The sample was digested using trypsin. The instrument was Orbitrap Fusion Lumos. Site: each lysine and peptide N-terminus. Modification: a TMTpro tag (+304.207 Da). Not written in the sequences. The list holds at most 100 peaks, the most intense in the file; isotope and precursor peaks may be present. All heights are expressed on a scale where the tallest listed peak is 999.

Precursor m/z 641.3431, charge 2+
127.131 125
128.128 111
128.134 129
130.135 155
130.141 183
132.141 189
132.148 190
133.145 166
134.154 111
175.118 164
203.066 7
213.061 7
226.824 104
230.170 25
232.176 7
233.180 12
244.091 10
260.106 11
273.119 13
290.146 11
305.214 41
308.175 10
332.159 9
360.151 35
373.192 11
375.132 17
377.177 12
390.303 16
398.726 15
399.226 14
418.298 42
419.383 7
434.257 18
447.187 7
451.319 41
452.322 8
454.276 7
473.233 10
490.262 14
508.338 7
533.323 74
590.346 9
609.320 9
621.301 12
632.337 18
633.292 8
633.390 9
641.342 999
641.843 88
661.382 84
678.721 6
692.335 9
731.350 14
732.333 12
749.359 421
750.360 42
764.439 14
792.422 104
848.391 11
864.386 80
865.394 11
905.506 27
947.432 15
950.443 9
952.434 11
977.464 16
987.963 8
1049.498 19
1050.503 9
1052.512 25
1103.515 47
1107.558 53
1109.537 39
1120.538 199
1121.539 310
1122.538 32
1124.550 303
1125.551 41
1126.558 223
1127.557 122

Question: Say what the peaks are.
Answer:
y1 +R: 175.118
y2 +D: 290.146
y3 +S: 377.177
y4 +I: 490.262
y5 +M: 621.301
y6 +A: 692.335
y7 +G: 749.359
y8 +N(+0.98): 864.386
b1 +L: 418.298
b2 +N(+0.98): 533.323
b3 +G: 590.346
b4 +A: 661.382
b5 +M: 792.422
b6 +I: 905.506
b8 +SD: 1107.558
y2-NH3: 273.119
y3-NH3: 360.151
y4-NH3: 473.233
y7-H2O: 731.350
y7-NH3: 732.333
a1: 390.303
a4: 633.390
p-H2O^2: 632.337
p^2: 641.342
int(SD): 203.066
int(N(+0.98)GA): 244.091
int(GAM): 260.106
int(GAMI): 373.192
int(N(+0.98)GAM): 375.132
int(MISD): 447.187
whole tag: 305.214
reporter: 127.131
reporter: 128.128
reporter: 128.134
reporter: 130.135
reporter: 130.141
reporter: 132.141
reporter: 132.148
reporter: 133.145
reporter: 134.154
p^2+i: 641.843
y7+i: 750.360
y8+i: 865.394

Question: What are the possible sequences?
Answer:
1) LN(+0.98)GAMISDR [near certain]

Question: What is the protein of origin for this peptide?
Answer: Large ribosomal subunit assembly factor BipA (typA, Q6MRF0), residues 485 to 493.

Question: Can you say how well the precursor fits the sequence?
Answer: Referenced to the computed m/z of 641.3432, the error is -0.2 ppm.

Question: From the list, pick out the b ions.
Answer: b1, b2, b3, b4, b5, b6 and b8.